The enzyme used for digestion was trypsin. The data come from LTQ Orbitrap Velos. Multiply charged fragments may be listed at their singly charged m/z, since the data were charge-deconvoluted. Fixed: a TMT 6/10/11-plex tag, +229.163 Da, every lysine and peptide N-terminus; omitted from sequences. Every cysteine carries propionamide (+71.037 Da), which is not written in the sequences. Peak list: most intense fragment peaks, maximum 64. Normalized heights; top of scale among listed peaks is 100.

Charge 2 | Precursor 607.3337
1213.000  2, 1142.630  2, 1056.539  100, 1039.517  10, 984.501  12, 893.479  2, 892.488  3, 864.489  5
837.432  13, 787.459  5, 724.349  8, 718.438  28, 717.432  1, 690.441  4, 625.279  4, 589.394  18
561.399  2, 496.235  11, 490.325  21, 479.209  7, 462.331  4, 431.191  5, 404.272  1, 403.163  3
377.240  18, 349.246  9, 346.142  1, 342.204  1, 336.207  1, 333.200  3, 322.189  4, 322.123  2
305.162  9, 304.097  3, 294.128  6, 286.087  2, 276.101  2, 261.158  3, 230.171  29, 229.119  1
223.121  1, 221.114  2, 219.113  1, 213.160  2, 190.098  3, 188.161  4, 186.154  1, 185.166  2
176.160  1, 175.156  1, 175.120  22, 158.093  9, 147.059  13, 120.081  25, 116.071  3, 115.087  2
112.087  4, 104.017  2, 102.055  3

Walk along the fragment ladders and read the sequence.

Converting the precursor at m/z 607.3337 (2+) to neutral mass gives 1212.653 Da.

y ladder (C-terminus first), start = water + proton (19.018):
y1 175.120: +156.102 = R
y2 322.189: +147.069 = F
y3 496.235: +174.046 = C(+71.04)
y4 625.279: +129.044 = E
y5 724.349: +99.070 = V
y6 837.432: +113.083 = L/I
Whole peptide (MH+) minus the last y ion: 376.23 = F with the terminal +229.16

b fragments, read from the N-terminus, starting with one proton (1.007):
b1 377.240: +376.233 = F with the terminal +229.16
b2 490.325: +113.085 = L/I
b3 589.394: +99.069 = V
b4 718.438: +129.044 = E
b5 892.488: +174.050 = C(+71.04)
Delta (MH+ - H2O - last b): 303.16 = a gap consistent with F + R

Answer: the peptide is FLVECFR, with calculated mass 1212.653 Da. The masses do not tell L from I, so that choice is not read from the ladders.

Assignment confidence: 0.99
Assignments:
- 102.06: immonium E
- 112.09: immonium R-NH3
- 120.08: immonium F
- 158.09: y1-NH3+
- 175.12: y1+
- 185.17: internal LV-CO
- 213.16: internal LV
- 229.12: internal VE
- 230.17: intact tag
- 276.10: internal EC-CO
- 286.09: internal EC-H2O
- 294.13: internal CF-CO
- 304.10: internal EC
- 305.16: y2-NH3+
- 322.12: internal CF
- 322.19: y2+
- 342.20: internal LVE
- 349.25: a1+
- 377.24: b1+
- 462.33: a2+
- 479.21: y3-NH3+
- 490.33: b2+
- 496.24: y3+
- 561.40: a3+
- 589.39: b3+
- 625.28: y4+
- 690.44: a4+
- 718.44: b4+
- 724.35: y5+
- 837.43: y6+
- 864.49: a5+
- 892.49: b5+